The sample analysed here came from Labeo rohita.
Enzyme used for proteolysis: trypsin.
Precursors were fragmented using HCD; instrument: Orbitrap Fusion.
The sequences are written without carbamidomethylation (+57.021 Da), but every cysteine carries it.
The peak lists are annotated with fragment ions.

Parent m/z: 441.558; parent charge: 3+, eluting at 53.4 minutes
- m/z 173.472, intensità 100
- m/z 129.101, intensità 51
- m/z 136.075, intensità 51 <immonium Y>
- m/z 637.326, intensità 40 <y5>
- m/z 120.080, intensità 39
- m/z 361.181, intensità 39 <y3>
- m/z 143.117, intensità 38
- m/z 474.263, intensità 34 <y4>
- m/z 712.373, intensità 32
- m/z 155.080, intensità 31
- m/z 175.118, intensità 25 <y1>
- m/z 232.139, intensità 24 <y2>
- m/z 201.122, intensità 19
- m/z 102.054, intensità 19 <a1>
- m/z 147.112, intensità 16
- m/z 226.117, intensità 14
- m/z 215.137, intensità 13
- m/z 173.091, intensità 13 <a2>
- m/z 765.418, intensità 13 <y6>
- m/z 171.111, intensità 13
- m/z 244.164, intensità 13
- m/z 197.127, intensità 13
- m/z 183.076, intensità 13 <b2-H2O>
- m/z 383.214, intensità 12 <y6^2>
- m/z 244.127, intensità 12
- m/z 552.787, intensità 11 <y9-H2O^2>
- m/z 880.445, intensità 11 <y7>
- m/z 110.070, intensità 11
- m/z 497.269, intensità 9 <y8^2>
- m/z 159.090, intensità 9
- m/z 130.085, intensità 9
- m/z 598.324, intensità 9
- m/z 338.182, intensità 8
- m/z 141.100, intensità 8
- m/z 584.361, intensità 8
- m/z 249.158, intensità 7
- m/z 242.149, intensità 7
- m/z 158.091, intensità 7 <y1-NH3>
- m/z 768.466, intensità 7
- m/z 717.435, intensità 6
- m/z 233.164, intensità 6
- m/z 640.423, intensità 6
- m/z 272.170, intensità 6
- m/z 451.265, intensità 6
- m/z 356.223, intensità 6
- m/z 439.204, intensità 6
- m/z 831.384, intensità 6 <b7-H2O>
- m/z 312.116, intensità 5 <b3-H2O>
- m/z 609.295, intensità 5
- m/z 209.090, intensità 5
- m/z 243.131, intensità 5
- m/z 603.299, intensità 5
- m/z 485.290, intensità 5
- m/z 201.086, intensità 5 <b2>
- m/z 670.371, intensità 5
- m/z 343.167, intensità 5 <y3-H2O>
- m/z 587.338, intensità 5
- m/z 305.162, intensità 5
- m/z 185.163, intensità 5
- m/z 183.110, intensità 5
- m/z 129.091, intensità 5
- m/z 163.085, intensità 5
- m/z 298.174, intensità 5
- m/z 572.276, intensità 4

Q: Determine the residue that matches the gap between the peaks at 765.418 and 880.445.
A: Between the peaks lies a gap of 115.027, matching aspartate (D), for which the residue mass is 115.027.

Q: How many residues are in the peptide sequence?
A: The peptide is 11 residues long.

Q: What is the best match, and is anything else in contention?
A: EAELDKYLEGR (near certain)

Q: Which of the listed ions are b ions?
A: b2.